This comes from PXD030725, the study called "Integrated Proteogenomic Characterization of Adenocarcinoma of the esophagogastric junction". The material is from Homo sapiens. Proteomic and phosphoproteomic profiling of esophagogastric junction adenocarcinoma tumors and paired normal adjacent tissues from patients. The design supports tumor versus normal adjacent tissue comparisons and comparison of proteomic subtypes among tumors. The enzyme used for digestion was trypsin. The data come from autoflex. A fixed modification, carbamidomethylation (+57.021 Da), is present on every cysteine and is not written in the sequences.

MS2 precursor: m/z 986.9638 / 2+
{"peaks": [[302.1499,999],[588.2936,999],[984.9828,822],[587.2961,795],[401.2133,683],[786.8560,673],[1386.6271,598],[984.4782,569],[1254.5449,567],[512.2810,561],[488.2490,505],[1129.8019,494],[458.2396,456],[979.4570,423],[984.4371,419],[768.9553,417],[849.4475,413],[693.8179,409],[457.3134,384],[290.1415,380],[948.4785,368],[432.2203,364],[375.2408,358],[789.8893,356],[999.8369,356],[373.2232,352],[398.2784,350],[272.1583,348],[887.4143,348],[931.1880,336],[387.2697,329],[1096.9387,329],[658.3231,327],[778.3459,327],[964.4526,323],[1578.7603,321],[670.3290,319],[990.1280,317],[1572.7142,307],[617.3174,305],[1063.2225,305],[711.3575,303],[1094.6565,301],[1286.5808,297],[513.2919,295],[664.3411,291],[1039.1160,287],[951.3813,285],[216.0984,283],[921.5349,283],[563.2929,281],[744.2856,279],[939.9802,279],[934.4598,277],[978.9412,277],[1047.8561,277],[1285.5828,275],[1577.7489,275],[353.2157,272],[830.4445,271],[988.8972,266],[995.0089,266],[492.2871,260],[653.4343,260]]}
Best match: (+26.02)-FGAVWTGDNTAEWDHLK (35%)
Measured neutral mass: 1971.913 Da
Fragment assignments: 512.2810 [y4] | 1285.5828 [y11] | 1386.6271 [y12] | 693.8179 [y12 2+] | 1572.7142 [y13] | 786.8560 [y13 2+] | 302.1499 [b3] | 401.2133 [b4] | 587.2961 [b5] | 778.3459 [y13-NH3 2+] | 670.3290 [b6-H2O] | 373.2232 [a4] | 458.2396 [int(AVWT)] | 1286.5808 [y11 iso1]